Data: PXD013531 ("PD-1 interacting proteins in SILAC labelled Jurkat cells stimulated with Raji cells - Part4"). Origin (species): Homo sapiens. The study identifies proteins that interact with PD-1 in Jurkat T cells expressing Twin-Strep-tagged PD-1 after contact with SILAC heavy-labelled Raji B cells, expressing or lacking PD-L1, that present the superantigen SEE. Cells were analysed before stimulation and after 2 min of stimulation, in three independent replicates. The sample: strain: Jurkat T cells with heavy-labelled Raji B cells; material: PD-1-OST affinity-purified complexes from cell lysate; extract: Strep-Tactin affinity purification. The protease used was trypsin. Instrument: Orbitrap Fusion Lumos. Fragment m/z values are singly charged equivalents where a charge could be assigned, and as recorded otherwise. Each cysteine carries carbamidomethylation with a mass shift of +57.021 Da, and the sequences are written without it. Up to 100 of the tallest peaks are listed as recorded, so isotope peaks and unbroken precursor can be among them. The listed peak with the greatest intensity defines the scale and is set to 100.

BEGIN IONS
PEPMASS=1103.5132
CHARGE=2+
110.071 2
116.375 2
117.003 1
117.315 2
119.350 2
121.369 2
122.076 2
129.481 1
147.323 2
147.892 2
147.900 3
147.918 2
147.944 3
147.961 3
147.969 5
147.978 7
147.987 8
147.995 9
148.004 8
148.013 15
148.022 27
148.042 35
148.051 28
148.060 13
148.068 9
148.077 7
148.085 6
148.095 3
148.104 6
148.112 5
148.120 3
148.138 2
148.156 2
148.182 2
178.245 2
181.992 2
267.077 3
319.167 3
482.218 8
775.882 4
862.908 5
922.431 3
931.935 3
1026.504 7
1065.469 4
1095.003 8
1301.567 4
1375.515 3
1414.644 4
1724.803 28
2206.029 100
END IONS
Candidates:
- NMVHPNVICDGCNGPVVGTR[Label:13C(6)15N(4)] [0.60]
- other [0.40]
Measured neutral mass: 2205.012 Da
Matched peaks: 110.071 is H immonium, 482.218 is b4, 862.908 is y16++, 922.431 is y17-H2O++, 1026.504 is y10, 1095.003 is prec-NH3++, 1301.567 is y12, 1414.644 is y13, 1724.803 is y16, 2206.029 is prec